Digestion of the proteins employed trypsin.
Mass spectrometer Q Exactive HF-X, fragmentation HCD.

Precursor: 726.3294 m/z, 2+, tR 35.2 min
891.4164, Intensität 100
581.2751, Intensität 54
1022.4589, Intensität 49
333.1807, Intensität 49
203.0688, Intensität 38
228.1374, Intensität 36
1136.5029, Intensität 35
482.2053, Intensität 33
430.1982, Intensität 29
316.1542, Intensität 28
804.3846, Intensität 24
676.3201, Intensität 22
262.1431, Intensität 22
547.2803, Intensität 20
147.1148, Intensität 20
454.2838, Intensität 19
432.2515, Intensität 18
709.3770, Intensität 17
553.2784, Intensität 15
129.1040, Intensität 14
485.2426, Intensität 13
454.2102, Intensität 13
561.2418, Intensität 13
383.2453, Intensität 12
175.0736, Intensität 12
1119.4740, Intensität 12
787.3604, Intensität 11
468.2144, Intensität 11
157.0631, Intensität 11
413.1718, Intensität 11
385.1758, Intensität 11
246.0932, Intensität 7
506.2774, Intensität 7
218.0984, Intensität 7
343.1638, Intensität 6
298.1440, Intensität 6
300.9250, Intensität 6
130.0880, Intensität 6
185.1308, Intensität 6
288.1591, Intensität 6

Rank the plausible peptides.
#1 SDLNMSQEDVADK (very strong)

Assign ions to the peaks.
129.1040 = y1-H2O; 130.0880 = y1-NH3; 147.1148 = y1; 175.0736 = a2; 203.0688 = b2; 218.0984 = internal NM-CO; 228.1374 = internal LN; 246.0932 = internal NM; 262.1431 = y2; 288.1591 = a3; 298.1440 = b3-H2O; 316.1542 = b3; 333.1807 = y3; 343.1638 = internal DLN; 413.1718 = b4-NH3; 430.1982 = b4; 432.2515 = y4; 547.2803 = y5; 561.2418 = b5; 676.3201 = y6; 787.3604 = y7-NH3; 804.3846 = y7; 891.4164 = y8; 1022.4589 = y9; 1119.4740 = b10; 1136.5029 = y10

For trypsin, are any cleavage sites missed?
Count: 0.

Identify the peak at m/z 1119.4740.
The peak at m/z 1119.4740 is b10: the first 10 residues (SDLNMSQEDV), charge 1+.

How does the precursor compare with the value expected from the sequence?
Calculated m/z 726.3196 implies an error of +13.5 ppm.

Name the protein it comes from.
Helix-turn-helix transcriptional regulator (KII88_05310, A0AB35G056, Leuconostoc gelidum), residues 19 to 31 (other genes whose proteins hold it: 1).